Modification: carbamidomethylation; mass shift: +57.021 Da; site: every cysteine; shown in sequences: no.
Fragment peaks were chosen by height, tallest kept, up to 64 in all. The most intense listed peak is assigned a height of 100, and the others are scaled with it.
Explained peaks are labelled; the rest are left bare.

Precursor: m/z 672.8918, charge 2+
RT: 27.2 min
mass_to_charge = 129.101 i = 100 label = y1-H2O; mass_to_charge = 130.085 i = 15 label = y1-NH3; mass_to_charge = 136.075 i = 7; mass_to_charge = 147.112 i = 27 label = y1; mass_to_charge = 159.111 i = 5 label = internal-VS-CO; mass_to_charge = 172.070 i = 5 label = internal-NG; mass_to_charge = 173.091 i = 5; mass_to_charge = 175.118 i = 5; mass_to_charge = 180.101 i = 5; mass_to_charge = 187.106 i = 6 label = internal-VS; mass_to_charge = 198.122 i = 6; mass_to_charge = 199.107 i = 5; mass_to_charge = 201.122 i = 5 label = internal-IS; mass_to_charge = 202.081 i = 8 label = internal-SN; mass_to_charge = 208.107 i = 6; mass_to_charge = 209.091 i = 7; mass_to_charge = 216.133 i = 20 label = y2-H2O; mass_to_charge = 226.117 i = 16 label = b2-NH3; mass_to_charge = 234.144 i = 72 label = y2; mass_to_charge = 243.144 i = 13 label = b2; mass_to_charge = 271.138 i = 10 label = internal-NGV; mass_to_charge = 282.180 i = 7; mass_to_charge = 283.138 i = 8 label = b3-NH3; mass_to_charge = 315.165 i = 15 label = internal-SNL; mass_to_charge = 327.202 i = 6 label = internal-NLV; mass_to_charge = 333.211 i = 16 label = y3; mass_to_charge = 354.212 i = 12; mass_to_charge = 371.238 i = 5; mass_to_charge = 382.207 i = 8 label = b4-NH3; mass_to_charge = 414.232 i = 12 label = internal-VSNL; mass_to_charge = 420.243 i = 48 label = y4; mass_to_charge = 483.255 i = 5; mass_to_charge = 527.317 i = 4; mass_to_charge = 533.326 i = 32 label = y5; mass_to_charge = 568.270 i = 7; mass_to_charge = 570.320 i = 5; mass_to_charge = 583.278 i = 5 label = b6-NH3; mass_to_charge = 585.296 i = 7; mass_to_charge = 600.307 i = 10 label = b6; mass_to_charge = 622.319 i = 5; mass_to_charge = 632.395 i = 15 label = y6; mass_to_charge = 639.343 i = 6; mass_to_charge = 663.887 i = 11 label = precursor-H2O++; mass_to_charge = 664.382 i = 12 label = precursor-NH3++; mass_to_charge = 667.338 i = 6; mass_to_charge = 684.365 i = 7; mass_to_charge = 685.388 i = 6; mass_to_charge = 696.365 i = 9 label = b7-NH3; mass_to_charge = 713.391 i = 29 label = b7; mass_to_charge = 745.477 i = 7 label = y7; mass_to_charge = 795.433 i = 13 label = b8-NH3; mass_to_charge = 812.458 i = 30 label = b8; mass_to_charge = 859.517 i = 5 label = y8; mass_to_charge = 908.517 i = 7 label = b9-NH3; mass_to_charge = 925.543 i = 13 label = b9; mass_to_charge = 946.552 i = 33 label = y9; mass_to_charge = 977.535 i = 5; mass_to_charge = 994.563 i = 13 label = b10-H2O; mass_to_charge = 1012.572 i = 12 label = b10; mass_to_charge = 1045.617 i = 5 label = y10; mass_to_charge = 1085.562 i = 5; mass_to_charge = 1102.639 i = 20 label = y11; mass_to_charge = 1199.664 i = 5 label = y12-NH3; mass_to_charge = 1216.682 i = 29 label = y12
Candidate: KNGVSNLVISVSK (confidence 0.99)
Elemental formula: C58H105N17O19; Calculated mass: 1343.7773 Da; Mass error: -6.1 ppm; Intensity explained: 84%; Bond coverage: 12 of 12; Protein match: Ribosome-binding factor A (rbfA, A5FL10); Position in protein: 27-39; Taxon: Flavobacterium johnsoniae; Stretches of unproven order: none

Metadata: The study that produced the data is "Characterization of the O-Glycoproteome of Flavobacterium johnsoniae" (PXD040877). Source organism: Flavobacterium johnsoniae UW101. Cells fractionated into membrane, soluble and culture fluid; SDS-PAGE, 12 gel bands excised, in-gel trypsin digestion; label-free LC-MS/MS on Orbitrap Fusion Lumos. Sample details: strain: UW101; material: soluble fraction; extract: SDS-PAGE gel bands, trypsin digest. Enzyme used for proteolysis: trypsin. Measured on Orbitrap Fusion Lumos.